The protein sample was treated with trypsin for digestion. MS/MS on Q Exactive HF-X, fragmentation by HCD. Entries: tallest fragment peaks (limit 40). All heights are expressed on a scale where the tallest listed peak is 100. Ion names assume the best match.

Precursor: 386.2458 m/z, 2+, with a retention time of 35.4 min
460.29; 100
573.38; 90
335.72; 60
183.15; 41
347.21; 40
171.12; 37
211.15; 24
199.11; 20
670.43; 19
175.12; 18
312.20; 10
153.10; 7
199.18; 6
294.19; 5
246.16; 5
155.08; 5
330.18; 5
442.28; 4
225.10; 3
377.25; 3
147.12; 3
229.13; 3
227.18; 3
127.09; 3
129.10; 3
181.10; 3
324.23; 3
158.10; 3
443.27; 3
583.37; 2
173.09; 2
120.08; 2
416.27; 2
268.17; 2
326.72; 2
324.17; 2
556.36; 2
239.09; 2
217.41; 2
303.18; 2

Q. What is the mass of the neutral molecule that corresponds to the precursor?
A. A neutral mass of 770.477 Da follows from (m/z − 1.00728) × 2.

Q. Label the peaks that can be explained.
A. 155.08 [int(TA-H2O)], 158.10 [y1-NH3], 171.12 [a2], 173.09 [int(TA)], 175.12 [y1], 181.10 [b2-H2O], 183.15 [int(PL-CO)], 199.11 [b2], 199.18 [int(LL-CO)], 211.15 [int(PL)], 227.18 [int(LL)], 229.13 [y2-NH3], 246.16 [y2], 294.19 [b3-H2O], 312.20 [b3], 324.23 [int(PLL)], 326.72 [y6-H2O^2], 330.18 [y3-NH3], 335.72 [y6^2], 347.21 [y3], 442.28 [y4-H2O], 443.27 [y4-NH3], 460.29 [y4], 556.36 [y5-NH3], 573.38 [y5], 670.43 [y6]

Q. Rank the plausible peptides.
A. TPLLTAR
Match probability: 99%
Also possible: n/a